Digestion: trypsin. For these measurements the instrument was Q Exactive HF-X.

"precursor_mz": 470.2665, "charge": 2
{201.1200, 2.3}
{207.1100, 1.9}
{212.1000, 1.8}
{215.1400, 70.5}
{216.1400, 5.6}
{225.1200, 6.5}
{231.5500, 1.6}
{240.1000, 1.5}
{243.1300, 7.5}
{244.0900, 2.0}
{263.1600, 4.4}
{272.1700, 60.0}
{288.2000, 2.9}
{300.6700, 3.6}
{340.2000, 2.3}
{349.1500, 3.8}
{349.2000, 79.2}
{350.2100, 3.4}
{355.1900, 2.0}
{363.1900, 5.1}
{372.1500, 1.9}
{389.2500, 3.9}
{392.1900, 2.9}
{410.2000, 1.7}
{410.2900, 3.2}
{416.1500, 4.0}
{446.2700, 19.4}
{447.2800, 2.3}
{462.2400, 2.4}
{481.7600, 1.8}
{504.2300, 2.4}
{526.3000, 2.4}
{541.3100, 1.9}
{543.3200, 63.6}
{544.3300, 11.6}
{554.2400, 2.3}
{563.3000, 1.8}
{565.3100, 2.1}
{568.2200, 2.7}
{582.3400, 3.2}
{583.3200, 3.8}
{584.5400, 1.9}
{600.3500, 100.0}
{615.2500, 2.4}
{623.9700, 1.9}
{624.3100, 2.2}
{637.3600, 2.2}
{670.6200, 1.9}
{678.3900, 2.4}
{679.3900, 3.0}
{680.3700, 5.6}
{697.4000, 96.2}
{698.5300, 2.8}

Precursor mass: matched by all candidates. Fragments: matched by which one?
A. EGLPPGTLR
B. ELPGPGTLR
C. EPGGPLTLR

Answer: B
Number of matched b and y ions: 5 for A, 9 for B and 2 for C.

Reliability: high, 99%
Identified fragments: 212.1000 (int(GPG)), 215.1400 (a2), 225.1200 (b2-H2O), 243.1300 (b2), 263.1600 (y5-H2O^2), 272.1700 (y5^2), 288.2000 (y2), 340.2000 (y7-H2O^2), 349.2000 (y7^2), 389.2500 (y3), 410.2000 (int(PGPGT)), 446.2700 (y4), 526.3000 (y5-NH3), 543.3200 (y5), 582.3400 (y6-H2O), 583.3200 (y6-NH3), 600.3500 (y6), 679.3900 (y7-H2O), 680.3700 (y7-NH3), 697.4000 (y7)